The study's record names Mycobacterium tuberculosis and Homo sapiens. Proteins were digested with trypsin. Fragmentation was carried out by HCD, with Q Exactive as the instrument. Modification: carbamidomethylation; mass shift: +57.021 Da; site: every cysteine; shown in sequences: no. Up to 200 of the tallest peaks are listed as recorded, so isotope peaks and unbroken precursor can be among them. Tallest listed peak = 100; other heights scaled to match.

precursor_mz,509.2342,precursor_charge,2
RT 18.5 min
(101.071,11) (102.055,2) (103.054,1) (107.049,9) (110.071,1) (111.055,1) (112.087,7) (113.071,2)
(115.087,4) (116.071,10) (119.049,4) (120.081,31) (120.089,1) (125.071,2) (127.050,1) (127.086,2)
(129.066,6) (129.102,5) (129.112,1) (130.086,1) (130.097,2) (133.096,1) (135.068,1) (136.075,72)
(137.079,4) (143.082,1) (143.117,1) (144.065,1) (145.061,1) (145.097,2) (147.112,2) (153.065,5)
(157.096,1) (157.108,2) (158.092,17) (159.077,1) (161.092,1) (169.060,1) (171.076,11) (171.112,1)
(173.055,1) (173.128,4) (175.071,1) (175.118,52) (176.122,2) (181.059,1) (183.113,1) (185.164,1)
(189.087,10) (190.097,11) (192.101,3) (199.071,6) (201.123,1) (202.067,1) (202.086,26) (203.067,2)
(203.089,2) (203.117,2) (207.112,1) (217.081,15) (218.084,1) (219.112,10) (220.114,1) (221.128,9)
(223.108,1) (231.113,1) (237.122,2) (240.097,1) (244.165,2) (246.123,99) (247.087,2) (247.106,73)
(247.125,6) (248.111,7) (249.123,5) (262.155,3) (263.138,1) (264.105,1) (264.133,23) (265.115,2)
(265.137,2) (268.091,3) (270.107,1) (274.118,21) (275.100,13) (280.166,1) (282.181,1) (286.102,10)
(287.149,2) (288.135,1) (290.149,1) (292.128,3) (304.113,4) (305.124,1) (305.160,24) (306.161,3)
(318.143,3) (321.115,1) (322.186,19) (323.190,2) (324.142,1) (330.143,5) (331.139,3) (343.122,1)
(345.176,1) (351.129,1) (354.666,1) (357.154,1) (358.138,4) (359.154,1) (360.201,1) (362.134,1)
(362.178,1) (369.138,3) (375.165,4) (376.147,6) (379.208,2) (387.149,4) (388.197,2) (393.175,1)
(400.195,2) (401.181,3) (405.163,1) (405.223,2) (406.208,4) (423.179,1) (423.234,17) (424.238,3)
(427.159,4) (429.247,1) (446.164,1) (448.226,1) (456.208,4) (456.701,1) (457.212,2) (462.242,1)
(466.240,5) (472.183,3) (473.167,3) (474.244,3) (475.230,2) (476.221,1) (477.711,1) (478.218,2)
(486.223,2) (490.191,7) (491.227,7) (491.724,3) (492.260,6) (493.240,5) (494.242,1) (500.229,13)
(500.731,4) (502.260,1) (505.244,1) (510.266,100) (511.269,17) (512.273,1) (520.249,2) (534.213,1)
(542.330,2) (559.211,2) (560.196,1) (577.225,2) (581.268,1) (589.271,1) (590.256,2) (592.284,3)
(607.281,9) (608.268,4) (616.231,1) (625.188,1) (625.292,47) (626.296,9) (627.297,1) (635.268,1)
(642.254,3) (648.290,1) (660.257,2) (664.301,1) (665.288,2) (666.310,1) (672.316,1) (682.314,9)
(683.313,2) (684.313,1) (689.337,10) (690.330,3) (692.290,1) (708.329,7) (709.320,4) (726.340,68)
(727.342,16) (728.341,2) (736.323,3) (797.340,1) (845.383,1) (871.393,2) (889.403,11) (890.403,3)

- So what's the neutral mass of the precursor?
  With 1.00728 as the proton mass, (m/z − 1.00728) × 2 = 1016.454 Da.

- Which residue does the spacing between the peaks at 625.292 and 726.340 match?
  It works out to 101.048, which fits threonine (T) (residue mass 101.048).

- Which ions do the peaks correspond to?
  247.106 is int. YT-H2O | 136.075 is imm Y | 726.340 is y6 | 175.118 is y1 | 625.292 is y5 | 120.081 is imm F | 305.160 is y2-NH3 | 264.133 is a2 | 274.118 is b2-H2O | 322.186 is y2 | 158.092 is y1-NH3 | 423.234 is y3 | 727.342 is y6 isotope | 217.081 is int. TD | 275.100 is b2-NH3 | 500.229 is precursor-H2O++ | 171.076 is int. ST-H2O | 889.403 is y7 | 101.071 is a1 | 189.087 is int. ST | 286.102 is int. TDS-H2O | 607.281 is y5-H2O | 626.296 is y5 isotope | 221.128 is int. TF-CO | 490.191 is b4-H2O | 248.111 is int. YT-H2O isotope | 708.329 is y6-H2O | 112.087 is imm R-NH3 | 376.147 is b3-NH3 | 199.071 is int. TD-H2O | 492.260 is y4-H2O | 493.240 is y4-NH3 | 249.123 is int. TF | 608.268 is y5-NH3 | 500.731 is precursor-H2O++ isotope | 137.079 is imm Y isotope | 406.208 is y3-NH3 | 375.165 is b3-H2O | 304.113 is int. TDS | 292.128 is b2 | 890.403 is y7 isotope | 424.238 is y3 isotope | 306.161 is y2-NH3 isotope | 237.122 is int. YT-CO | 728.341 is y6 2nd isotope | 265.137 is a2 isotope | 157.108 is y1-H2O | 323.190 is y2 isotope | 577.225 is b5-H2O | 203.067 is int. DS | 265.115 is int. YT | 871.393 is y7-H2O | 176.122 is y1 isotope | 405.223 is y3-H2O | 494.242 is y4-NH3 isotope | 627.297 is y5 2nd isotope | 354.666 is y6-H2O++ | 231.113 is int. TF-H2O | 218.084 is int. TD isotope | 129.112 is imm R | 161.092 is int. ST-CO | 405.163 is int. TDST | 393.175 is b3 | 175.071 is int. DS-CO

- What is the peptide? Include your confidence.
  QYTDSTFR
Conf.: 99%

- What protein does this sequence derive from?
  Ceruloplasmin (CP, P00450, Homo sapiens), residues 786 to 793.

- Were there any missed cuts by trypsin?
  Zero.

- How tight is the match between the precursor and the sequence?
  Theory gives m/z 509.2354; the error is then -2.4 ppm.